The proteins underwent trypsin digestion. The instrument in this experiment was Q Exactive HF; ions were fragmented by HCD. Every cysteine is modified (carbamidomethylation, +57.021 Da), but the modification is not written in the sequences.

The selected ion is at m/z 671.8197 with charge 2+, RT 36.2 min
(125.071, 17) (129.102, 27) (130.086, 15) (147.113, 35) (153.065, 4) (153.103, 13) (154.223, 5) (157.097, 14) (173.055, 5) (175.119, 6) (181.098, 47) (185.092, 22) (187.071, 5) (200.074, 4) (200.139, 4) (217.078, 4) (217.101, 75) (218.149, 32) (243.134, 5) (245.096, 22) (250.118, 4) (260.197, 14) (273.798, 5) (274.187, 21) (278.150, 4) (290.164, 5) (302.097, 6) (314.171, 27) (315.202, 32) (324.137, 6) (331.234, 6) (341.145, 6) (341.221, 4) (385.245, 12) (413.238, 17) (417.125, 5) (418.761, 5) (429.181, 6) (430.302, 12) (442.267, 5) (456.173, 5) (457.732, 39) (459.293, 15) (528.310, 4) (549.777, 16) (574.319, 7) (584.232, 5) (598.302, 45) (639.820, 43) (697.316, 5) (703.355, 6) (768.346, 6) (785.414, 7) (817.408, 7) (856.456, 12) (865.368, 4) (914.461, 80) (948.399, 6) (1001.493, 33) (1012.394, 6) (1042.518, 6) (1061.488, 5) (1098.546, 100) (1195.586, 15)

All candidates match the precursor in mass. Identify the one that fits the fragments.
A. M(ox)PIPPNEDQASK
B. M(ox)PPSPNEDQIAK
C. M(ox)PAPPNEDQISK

B, M(ox)PPSPNEDQIAK. Matches (b and y ions) = 6 for A, 17 for B and 6 for C.

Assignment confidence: near certain
Assigned peaks:
129.102  y1-H2O
130.086  y1-NH3
147.113  y1
157.097  internal PS-CO
181.098  b2-CH4SO
185.092  internal PS
200.139  y2-H2O
217.101  a2
218.149  y2
245.096  b2
278.150  b3-CH4SO
324.137  b3-H2O
331.234  y3
341.145  internal PNE
429.181  b4
442.267  y4-NH3
456.173  internal PNED
457.732  y8^2
459.293  y4
549.777  y10^2
574.319  y5
584.232  internal PNEDQ
598.302  y11^2
639.820  p-CH4SO^2
697.316  internal PNEDQI
703.355  y6
817.408  y7
914.461  y8
1001.493  y9
1012.394  b9
1061.488  b10-CH4SO
1098.546  y10
1195.586  y11
Apparently also in the isolation window: DGEDAADAAAAAPAK (2+, m/z 672.31): b2 173.055, b3 302.097, y3 315.202, b4 417.125, y9 785.414, y10 856.456, y12 1042.518